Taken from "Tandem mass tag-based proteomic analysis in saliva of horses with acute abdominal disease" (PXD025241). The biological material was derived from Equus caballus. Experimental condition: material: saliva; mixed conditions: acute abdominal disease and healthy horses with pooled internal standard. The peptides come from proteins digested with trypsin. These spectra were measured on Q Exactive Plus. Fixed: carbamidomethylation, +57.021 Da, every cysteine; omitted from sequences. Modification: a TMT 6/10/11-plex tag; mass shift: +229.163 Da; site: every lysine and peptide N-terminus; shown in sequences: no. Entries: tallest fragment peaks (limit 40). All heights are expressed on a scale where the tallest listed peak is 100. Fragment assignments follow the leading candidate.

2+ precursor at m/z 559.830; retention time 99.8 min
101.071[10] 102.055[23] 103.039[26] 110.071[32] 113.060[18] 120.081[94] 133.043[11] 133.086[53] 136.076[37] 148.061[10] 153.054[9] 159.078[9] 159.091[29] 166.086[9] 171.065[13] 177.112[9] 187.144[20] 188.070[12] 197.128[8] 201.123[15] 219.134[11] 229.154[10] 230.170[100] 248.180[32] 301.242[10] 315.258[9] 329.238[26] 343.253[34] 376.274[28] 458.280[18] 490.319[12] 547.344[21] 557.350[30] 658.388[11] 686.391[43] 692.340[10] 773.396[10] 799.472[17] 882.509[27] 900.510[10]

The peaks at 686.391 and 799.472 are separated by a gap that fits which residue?
The two peaks differ by 113.081; this matches leucine or isoleucine (L/I), residue mass 113.084.

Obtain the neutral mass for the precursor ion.
The neutral mass is 1117.645 Da, from (m/z − 1.00728) × 2.

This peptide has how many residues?
8 residues.

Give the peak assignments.
230.170  whole tag
686.391  b4
557.350  b3
882.509  b6-H2O
329.238  b1
102.055  immonium E
799.472  b5
201.123  y2-H2O
219.134  y2
900.510  b6
301.242  a1

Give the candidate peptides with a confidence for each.
VLDELTLS (confidence 0.98)

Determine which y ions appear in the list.
y2.

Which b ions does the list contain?
b1, b3, b4, b5 and b6.

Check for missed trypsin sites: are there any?
There are none.

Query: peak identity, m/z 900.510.
m/z 900.510 represents b6, namely the first 6 residues (VLDELT), charge 1+.